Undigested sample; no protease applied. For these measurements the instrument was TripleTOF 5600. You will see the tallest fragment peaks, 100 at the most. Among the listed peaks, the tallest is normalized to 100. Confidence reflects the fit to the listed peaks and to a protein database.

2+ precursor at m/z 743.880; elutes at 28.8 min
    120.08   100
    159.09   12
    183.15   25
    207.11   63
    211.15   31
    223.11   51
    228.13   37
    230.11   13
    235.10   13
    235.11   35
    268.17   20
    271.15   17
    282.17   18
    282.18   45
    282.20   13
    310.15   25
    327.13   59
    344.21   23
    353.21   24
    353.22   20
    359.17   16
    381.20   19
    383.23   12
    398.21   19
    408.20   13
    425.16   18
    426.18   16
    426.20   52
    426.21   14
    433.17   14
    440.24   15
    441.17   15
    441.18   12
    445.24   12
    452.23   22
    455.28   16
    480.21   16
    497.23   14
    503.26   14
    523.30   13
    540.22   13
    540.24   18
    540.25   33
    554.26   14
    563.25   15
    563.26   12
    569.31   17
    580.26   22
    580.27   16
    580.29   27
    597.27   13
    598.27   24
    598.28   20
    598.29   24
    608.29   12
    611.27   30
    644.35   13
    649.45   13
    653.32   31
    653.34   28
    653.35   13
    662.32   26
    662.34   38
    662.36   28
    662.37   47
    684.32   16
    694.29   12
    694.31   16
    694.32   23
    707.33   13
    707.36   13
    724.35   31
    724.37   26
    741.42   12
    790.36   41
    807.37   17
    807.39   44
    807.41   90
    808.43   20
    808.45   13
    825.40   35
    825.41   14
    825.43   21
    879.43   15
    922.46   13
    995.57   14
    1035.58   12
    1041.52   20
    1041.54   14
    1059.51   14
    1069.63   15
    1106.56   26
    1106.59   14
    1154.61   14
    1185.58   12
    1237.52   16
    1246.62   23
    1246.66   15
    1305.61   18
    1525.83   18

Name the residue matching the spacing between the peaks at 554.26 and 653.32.
They sit 99.06 apart, and that matches valine (V) (residue mass 99.07).

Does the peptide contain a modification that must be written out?
No modifications to list.

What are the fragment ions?
223.11 = y2, 662.36 = y7, 228.13 = b2, 554.26 = b5, 653.32 = b6, 724.35 = b7, 825.41 = b8, 922.46 = b9, 1106.59 = b11, 644.35 = y7-H2O, 707.33 = b7-NH3, 807.41 = b8-H2O, 1246.66 = b13-H2O, 230.11 = int(AAS), 327.13 = int(NPD), 353.22 = int(PIAA), 426.20 = int(PDNV), 497.23 = int(PDNVA), 598.28 = int(PDNVAT), 120.08 = immonium F

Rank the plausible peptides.
INPDNVATPIAASFG, 0.99

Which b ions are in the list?
b2, b5, b6, b7, b8, b9 and b11.